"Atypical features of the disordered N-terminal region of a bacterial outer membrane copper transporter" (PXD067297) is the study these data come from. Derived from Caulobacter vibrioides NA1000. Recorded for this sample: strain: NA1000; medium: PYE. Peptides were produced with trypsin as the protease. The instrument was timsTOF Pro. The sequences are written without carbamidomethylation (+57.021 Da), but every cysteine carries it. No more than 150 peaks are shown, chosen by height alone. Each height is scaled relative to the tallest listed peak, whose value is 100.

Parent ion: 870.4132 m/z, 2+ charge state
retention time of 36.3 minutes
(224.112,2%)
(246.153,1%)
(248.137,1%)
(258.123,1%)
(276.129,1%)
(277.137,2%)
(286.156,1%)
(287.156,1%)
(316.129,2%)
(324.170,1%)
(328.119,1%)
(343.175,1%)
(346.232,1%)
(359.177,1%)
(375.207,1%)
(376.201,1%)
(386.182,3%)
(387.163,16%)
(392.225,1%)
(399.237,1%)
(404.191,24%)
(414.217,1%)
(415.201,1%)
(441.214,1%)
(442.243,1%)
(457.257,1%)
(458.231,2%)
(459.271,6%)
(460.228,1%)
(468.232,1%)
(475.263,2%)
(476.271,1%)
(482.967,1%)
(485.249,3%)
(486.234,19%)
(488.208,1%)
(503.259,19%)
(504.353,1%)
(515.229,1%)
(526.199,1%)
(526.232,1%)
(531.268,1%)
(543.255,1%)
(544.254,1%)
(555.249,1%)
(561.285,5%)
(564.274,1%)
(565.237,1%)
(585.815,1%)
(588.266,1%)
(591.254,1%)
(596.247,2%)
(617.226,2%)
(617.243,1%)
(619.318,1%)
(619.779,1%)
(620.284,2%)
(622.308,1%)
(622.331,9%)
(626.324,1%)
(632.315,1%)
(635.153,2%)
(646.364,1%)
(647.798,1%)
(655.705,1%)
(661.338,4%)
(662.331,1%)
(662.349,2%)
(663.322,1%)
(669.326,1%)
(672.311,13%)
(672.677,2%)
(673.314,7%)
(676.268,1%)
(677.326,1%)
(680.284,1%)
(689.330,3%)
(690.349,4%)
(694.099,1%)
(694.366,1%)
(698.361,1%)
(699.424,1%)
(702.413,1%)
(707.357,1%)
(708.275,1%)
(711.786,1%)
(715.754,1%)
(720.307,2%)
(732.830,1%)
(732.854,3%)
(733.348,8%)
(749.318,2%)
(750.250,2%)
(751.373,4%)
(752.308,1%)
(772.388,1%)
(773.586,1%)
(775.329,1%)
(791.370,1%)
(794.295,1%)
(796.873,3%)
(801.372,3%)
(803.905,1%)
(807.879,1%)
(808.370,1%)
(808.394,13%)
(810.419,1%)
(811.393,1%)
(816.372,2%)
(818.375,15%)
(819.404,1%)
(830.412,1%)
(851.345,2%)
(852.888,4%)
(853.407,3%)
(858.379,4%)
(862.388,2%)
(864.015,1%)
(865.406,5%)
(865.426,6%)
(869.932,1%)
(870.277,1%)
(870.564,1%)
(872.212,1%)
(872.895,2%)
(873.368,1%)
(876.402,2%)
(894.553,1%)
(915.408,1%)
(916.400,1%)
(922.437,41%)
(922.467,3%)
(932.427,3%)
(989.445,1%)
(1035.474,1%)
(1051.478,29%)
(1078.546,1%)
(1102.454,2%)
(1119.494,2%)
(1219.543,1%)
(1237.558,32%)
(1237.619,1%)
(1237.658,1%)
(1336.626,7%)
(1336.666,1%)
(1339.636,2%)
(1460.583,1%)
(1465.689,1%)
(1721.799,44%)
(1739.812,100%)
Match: QFQVWEGGGEYNVAR (99%)
Monoisotopic mass: 1738.8063 Da
Backbone bonds with an ion: 11 of 14
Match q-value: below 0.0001
Organism: Caulobacter vibrioides
Precursor neutral mass: 1738.812 Da
Peaks accounted for:
mz,ion
246.153,y(2)
459.271,y(4)
622.331,y(5)
751.373,y(6)
808.394,y(7)
865.426,y(8)
922.437,y(9)
1051.478,y(10)
1237.558,y(11)
1336.626,y(12)
732.854,y(13)++
276.129,b(2)
404.191,b(3)
503.259,b(4)
689.330,b(5)
818.375,b(6)
932.427,b(8)
989.445,b(9)
442.243,y(4)-NH3
791.370,y(7)-NH3
1219.543,y(11)-H2O
258.123,b(2)-H2O
386.182,b(3)-H2O
387.163,b(3)-NH3
485.249,b(4)-H2O
486.234,b(4)-NH3
672.311,b(5)-NH3
858.379,b(7)-NH3
915.408,b(8)-NH3
248.137,a(2)
376.201,a(3)
475.263,a(4)
1739.812,precursor
286.156,internal VW
316.129,internal WE
543.255,internal QVWE
561.285,internal FQVW
476.271,a(4) isotope
673.314,b(5)-NH3 isotope